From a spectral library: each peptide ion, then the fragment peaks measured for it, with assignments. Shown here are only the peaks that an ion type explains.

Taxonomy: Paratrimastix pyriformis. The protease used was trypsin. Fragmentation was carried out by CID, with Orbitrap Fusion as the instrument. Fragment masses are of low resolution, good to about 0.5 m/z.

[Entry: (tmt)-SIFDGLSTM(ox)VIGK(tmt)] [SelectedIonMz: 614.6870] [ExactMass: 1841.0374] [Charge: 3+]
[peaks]
376.3[15%] "y1";377.3[4%] "y1 M+1";415.3[5%] "y2-18";433.3[84%] "y2";
434.3[19%] "y2 M+1";447.4[5%] "y6^2";490.8[4%] "y7^2";516.9[10%] "b8-18^2";
528.3[5%] "y3-18";546.3[54%] "y3";577.3[4%] "b3";590.5[56%] "b9-18^2";
599.5[24%] "b9^2";640.3[12%] "b10-18^2 or b10-17^2";645.4[10%] "y4";646.4[4%] "y4 M+1";
649.1[100%] "b10^2";696.5[7%] "b11-18^2";705.7[95%] "b11^2";734.1[20%] "b12^2";
749.4[4%] "b5";862.4[11%] "b6";863.4[8%] "b6 M+1";949.5[4%] "b7"
Assignment confidence: secure, 99%

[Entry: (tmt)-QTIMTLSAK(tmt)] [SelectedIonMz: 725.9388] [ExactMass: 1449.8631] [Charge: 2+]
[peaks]
330.3[16%] "a1";358.3[29%] "b1 or y1-18";376.3[36%] "y1";447.3[17%] "y2";
459.3[31%] "b2";534.3[46%] "y3";572.3[35%] "b3";647.4[28%] "y4";
717.1[100%] "precursor-18^2";748.4[45%] "y5";804.4[24%] "b5";879.5[70%] "y6";
917.5[28%] "b6";992.6[28%] "y7";1004.6[18%] "b7";1057.6[15%] "b8-18";
1075.6[15%] "b8";1093.7[49%] "y8"
Assignment confidence: secure, 99%

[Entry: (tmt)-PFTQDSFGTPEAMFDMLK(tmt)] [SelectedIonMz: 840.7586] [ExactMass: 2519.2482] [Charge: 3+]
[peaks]
376.4[100%] "y1";377.4[15%] "y1 M+1";474.2[9%] "b2";489.3[40%] "y2";
490.3[10%] "y2 M+1";605.9[26%] "b9^2";620.4[22%] "y3";656.1[77%] "y9^2";
735.4[44%] "y4";736.5[14%] "y4 M+1";754.7[49%] "b12^2";810.9[12%] "b13-18^2";
820.2[52%] "b13^2";882.5[33%] "y5";883.5[16%] "y5 M+1";884.7[18%] "b14-18^2";
893.9[30%] "b14^2";951.3[26%] "b15^2";1013.6[16%] "y6";1016.3[26%] "b16^2";
1052.6[18%] "b7";1053.6[12%] "b7 M+1";1210.7[63%] "b9";1211.6[56%] "b9 M+1";
1310.9[18%] "y9";1311.8[13%] "y9 M+1"
Assignment confidence: secure, 99%

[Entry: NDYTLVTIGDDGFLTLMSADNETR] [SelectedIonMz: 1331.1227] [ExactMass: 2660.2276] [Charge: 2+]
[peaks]
476.1[9%] "b4-18";519.3[20%] "y4";589.3[10%] "b5-18";634.2[9%] "y5";
706.3[14%] "b6";785.4[10%] "y14^2";792.2[37%] "y7";902.4[24%] "b8-18";
923.3[40%] "y8";924.3[17%] "y8 M+1";1036.6[34%] "y9";1137.6[37%] "y10";
1138.6[19%] "y10 M+1";1250.7[17%] "y11";1397.7[10%] "y12";1454.9[17%] "y13";
1455.9[16%] "y13 M+1";1507.7[10%] "b14-17";1569.7[9%] "y14";1684.9[10%] "y15";
1723.8[11%] "y16-18";1742.0[92%] "y16";1742.9[100%] "y16 M+1";1855.1[17%] "y17";
1956.2[42%] "y18";1957.2[57%] "b18";1958.2[11%] "b18 M+1"
Assignment confidence: secure, 99%

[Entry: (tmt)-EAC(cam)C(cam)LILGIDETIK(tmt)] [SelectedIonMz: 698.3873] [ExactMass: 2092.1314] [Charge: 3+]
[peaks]
376.3[55%] "y1";377.2[11%] "y1 M+1";489.3[38%] "y2";490.4[4%] "y2 M+1";
545.6[13%] "b7^2";550.5[3%] "y8-18^2";559.4[3%] "y8^2";574.0[27%] "b8^2";
590.4[9%] "y3";630.6[35%] "b9^2";719.5[5%] "y4";803.3[46%] "b12^2";
816.5[4%] "y5-18";834.4[9%] "y5";850.8[100%] "b13-18^2";863.5[4%] "b5";
976.5[9%] "b6";977.5[5%] "b6 M+1";1004.6[4%] "y7";1089.6[6%] "b7";
1090.6[4%] "b7 M+1";1146.6[3%] "b8";1147.6[3%] "b8 M+1"
Assignment confidence: secure, 99%